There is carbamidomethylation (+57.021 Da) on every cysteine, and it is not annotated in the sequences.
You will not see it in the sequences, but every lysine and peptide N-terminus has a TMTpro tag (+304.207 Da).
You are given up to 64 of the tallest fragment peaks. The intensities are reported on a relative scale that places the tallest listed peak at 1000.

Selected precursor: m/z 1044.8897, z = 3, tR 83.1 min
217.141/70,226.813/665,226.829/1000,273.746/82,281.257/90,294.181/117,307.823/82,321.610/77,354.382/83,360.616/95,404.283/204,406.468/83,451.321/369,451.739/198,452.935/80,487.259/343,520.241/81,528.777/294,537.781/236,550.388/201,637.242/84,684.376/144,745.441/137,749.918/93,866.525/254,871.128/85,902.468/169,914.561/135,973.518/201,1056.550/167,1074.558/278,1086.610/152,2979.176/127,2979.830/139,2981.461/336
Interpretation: THLMDATPLTLGQEFSGYSTQVK (90%)
Mods: only the fixed ones | Elemental formula: C127[13C]14H224N30[15N]4O43S | Monoisotopic mass: 3131.6458 Da | Explained intensity: 45% | Protein match: Fumarate hydratase class II (fumC, Q6MNE0) | Residues: 189-211 | Protein's organism: Bdellovibrio bacteriovorus | Observed mass: 3131.647 Da | Order not fixed by the main ion series: T1-D5, P8-L11, G12-S16, G17-Y18, S19-Q21
Assignments:
m/z 451.321: y1
m/z 487.259: b6^2
m/z 528.777: b7-H2O^2
m/z 1074.558: b7
m/z 866.525: y5
m/z 537.781: b7^2
m/z 550.388: y2
m/z 973.518: b6
m/z 451.739: b5^2
m/z 902.468: b5
m/z 1056.550: b7-H2O
m/z 1086.610: y7
m/z 684.376: b10-H2O^2
m/z 749.918: b11^2

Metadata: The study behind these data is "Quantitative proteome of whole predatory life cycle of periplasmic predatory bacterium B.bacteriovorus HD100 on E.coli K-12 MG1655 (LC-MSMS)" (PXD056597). The sample derives from Bdellovibrio bacteriovorus HD100. Sample details: strain: HD100 and K-12 MG1655; material: cell pellet; genotype: wild type; medium: Ca/HEPES buffer. The protease here was trypsin. Mass spectrometer: Orbitrap Fusion Lumos.